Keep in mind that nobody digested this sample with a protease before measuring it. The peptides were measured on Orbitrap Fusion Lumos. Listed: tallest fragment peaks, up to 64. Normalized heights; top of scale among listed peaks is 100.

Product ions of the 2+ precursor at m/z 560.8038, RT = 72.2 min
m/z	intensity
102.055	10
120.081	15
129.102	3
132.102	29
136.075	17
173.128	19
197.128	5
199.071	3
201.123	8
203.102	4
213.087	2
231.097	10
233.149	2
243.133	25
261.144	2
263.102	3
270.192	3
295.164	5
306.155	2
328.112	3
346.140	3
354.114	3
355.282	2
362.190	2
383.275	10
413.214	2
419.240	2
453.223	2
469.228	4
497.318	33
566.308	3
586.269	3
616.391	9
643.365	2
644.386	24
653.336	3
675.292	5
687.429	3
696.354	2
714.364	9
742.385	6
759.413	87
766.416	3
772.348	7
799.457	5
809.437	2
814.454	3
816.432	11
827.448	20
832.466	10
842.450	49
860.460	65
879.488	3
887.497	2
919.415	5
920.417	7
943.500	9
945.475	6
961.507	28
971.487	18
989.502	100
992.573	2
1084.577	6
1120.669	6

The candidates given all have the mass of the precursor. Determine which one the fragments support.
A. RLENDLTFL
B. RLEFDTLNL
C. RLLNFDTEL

Candidate C. Tally of matched b and y ions: 4 for A, 3 for B and 10 for C.

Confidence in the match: almost certain
Peak identities: 102.055 [imm. E]; 120.081 [imm. F]; 132.102 [y1]; 203.102 [internal TE-CO]; 213.087 [internal TE-H2O]; 231.097 [internal TE]; 243.133 [y2-H2O]; 261.144 [y2]; 263.102 [internal FD]; 270.192 [b2]; 355.282 [a3]; 362.190 [y3]; 383.275 [b3]; 497.318 [b4]; 616.391 [a5]; 644.386 [b5]; 742.385 [b6-NH3]; 759.413 [b6]; 832.466 [a7]; 842.450 [b7-H2O]; 860.460 [b7]; 961.507 [a8]; 971.487 [b8-H2O]; 989.502 [b8]